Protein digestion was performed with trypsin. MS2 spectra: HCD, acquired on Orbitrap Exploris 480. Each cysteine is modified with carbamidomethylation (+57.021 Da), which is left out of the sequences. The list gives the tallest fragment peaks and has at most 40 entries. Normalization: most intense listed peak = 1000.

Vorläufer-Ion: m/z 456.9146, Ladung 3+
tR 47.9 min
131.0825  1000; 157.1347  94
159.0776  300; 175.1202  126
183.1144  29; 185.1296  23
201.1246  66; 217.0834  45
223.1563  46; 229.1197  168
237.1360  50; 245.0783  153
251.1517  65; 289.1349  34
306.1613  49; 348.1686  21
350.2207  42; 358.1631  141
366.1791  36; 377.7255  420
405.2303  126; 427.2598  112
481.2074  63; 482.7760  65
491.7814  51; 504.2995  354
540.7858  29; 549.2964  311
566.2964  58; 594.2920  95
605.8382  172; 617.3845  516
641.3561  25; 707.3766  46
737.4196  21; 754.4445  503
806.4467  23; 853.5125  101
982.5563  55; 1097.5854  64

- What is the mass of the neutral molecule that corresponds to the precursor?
  1367.722 Da = 3 × (m/z − 1.00728).

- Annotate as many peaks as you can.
  y1+ +R at 175.1202 | y2+ +M at 306.1613 | y3+ +V at 405.2303 | y4+ +V at 504.2995 | y5+ +L at 617.3845 | y6+ +H at 754.4445 | y6++ at 377.7255 | y7+ +V at 853.5125 | y7++ at 427.2598 | y8+ +E at 982.5563 | y8++ at 491.7814 | y9+ +N(+0.98) at 1097.5854 | y9++ at 549.2964 | y10++ +L at 605.8382 | y11++ +A at 641.3561 | b2+ +SA at 159.0776 | y2-NH3+ at 289.1349 | y6-NH3+ at 737.4196 | y8-H2O++ at 482.7760 | y9-NH3++ at 540.7858 | a2+ at 131.0825 | internal AL-CO at 157.1347 | internal AL at 185.1296 | internal LN(+0.98)-CO at 201.1246 | internal N(+0.98)E-CO at 217.0834 | internal HL-CO at 223.1563 | internal LN(+0.98) at 229.1197 | internal VH at 237.1360 | internal N(+0.98)E at 245.0783 | internal HL at 251.1517 | internal EVH-H2O at 348.1686 | internal VHL at 350.2207 | internal LN(+0.98)E at 358.1631 | internal EVH at 366.1791 | internal N(+0.98)EVH at 481.2074

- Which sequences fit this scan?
  SALN(+0.98)EVHLVVMR (firm, 99%)

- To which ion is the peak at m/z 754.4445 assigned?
  At m/z 754.4445 the ion is y6+, which denotes the last 6 residues (HLVVMR), charge 1+.

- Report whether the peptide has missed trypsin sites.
  No missed cleavages.

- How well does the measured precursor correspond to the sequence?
  Calculation gives m/z 456.9150, hence an error of -0.8 ppm.

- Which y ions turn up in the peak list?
  y1, y2, y3, y4, y5, y6, y7, y8, y9, y10 and y11.